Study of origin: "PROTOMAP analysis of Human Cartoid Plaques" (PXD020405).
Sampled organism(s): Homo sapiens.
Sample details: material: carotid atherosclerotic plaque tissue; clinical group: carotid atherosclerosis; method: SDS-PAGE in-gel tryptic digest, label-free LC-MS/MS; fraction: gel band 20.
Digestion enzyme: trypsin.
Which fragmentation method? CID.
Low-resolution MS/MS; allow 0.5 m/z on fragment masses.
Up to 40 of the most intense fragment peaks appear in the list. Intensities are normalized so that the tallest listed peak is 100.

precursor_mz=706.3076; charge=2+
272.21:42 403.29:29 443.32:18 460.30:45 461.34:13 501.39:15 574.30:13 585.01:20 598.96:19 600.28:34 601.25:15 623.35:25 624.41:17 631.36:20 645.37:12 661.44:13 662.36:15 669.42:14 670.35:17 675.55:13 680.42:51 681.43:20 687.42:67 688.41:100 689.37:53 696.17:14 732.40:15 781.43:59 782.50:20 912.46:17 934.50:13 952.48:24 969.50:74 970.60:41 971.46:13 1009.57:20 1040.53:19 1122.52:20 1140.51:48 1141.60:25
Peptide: (fo)-GASQAGMTGYGMPR (confidence 80%); GAS(fo)QAGMTGYGMPR (confidence 5%)
Localization is not certain.
Annotated peaks, taking the likeliest candidate: y9+ = 969.50, y7+ = 781.43, y6+ = 680.42, b12+ = 1140.51, y4+ = 460.30, y2+ = 272.21, y9+ iso1 = 970.60, y3+ = 403.29, b12+ iso1 = 1141.60, y5+ = 623.35, b10+ = 952.48, y6+ iso1 = 681.43, b12-H2O+ = 1122.52, y7+ iso1 = 782.50, b7+ = 631.36, b11+ = 1009.57, y11++ = 585.01, y10+ = 1040.53, b5+ or y4-NH3+ = 443.32, y8+ = 912.46, y6-H2O+ = 662.36, b8+ = 732.40, b10-H2O+ = 934.50, y4+ iso1 = 461.34